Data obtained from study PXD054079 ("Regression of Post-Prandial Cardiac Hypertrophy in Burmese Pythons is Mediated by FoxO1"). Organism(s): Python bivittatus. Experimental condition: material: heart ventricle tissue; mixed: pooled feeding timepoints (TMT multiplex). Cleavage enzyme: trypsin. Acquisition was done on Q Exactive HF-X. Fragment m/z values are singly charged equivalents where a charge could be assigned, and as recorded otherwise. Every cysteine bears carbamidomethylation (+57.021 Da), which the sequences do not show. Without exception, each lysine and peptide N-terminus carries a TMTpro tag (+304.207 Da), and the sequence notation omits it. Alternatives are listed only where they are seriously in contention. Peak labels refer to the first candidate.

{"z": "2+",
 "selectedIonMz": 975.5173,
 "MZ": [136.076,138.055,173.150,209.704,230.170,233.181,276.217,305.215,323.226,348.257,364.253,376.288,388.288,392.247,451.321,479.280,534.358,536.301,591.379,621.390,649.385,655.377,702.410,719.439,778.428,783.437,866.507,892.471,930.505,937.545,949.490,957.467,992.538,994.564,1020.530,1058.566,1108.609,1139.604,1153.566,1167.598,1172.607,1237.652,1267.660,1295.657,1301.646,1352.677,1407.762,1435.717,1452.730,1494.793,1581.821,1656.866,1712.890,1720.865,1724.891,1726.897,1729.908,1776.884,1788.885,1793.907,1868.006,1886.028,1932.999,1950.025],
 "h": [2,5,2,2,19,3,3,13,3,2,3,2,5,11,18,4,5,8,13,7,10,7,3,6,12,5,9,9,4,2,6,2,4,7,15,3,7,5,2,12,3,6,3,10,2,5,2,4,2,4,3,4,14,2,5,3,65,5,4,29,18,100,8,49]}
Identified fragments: 451.321 [y1 +K]; 655.377 [y3 +GM[Oxidation]]; 783.437 [y4 +Q]; 930.505 [y5 +F]; 1058.566 [y7 +GA]; 1172.607 [y8 +N]; 1301.646 [y9 +E]; 392.247 [b1 +S]; 479.280 [b2 +S]; 536.301 [b3 +G]; 649.385 [b4 +I]; 778.428 [b5 +E]; 892.471 [b6 +N]; 949.490 [b7 +G]; 1020.530 [b8 +A]; 1167.598 [b9 +F]; 1295.657 [b10 +Q]; 1352.677 [b11 +G]; 534.358 [y2-CH4SO]; 591.379 [y3-CH4SO]; 719.439 [y4-CH4SO]; 866.507 [y5-CH4SO]; 937.545 [y6-CH4SO]; 994.564 [y7-CH4SO]; 1108.609 [y8-CH4SO]; 1237.652 [y9-CH4SO]; 1407.762 [y11-CH4SO]; 1494.793 [y12-CH4SO]; 1435.717 [b12-CH4SO]; 364.253 [a1]; 621.390 [a4]; 992.538 [a8]; 1139.604 [a9]; 1267.660 [a10]; 1950.025 [p]; 305.215 [tag ion]
Potential peptides:
1) SSGIENGAFQGM[Oxidation]K	99%
PTMs: oxidation on M12
Error: +1.4 ppm
Intensity explained: 48%
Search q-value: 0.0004
Taxon: Python bivittatus